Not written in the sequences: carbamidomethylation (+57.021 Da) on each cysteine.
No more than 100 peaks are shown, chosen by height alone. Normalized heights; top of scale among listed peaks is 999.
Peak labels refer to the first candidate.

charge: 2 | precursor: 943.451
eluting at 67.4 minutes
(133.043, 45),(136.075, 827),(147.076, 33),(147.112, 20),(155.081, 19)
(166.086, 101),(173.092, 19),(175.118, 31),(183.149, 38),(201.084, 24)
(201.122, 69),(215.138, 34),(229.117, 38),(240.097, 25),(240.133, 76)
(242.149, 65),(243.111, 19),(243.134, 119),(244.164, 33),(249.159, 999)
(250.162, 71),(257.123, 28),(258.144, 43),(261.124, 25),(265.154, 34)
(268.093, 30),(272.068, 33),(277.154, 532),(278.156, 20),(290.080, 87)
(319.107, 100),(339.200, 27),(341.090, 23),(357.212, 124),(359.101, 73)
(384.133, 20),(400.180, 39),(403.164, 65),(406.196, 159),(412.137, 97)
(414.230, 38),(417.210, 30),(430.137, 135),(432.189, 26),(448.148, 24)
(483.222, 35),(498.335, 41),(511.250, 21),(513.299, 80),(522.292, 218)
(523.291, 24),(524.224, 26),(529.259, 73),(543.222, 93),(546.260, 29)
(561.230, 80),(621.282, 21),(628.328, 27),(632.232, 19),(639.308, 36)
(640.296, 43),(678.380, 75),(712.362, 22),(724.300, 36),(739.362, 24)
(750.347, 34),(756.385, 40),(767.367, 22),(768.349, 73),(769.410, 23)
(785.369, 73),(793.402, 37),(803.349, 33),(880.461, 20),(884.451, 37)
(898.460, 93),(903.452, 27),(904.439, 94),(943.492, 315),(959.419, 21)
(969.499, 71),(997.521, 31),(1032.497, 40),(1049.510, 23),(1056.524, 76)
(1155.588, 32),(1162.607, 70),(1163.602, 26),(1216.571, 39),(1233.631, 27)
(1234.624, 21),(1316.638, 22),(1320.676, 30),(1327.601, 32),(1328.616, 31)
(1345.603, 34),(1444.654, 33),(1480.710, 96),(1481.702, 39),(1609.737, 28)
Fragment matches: a2 at 249.159, Y immonium at 136.075, b2 at 277.154, y4 at 522.292, b3 at 406.196, internal VKE at 357.212, internal LE at 243.134, y1 at 166.086, internal CSA at 319.107, y13 at 1480.710, y8-NH3 at 904.439, internal EC at 290.080, internal KE-H2O at 240.133, y6 at 678.380, a2 iso1 at 250.162, y10 at 1162.607, internal EV-CO at 201.122, internal LQ at 242.149, internal LEC at 403.164, C(cam) immonium at 133.043, internal KE at 258.144, y9-NH3 at 1032.497, y13 iso1 at 1481.702, internal QDGV at 400.180, internal EV at 229.117, y7 at 793.402, b6 at 724.300, y2 at 265.154, internal LE-CO at 215.138, internal EC-H2O at 272.068, y12 at 1320.676, internal QQ at 257.123, y14 at 1609.737, y11 at 1233.631, y8-H2O at 903.452, internal VKE-H2O at 339.200, y10 iso1 at 1163.602, internal CSAL at 432.189, y4 iso1 at 523.291, internal ECSA at 448.148, y9 at 1049.510, y11 iso1 at 1234.624, b2 iso1 at 278.156
Possible peptides:
1. YLECSALQQDGVKEVF	99%
Mods: only the fixed ones | Molecular formula: C83H128N20O28S | Bonds covered: 11 of 15 | From protein: Rho-related GTP-binding protein RhoG (RHOG, P84095) | Observed mass: 1884.887 Da | Order not fixed by the main ion series: Y1-L2, G11-V12, K13-E14

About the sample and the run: Taxon: Homo sapiens. Conditions of this sample: clinical group: rheumatoid arthritis; material: CD14+ monocytes; treatment: tocilizumab; time: 4 months; method: LC-MS/MS Q Exactive. Precursor fragmentation: HCD.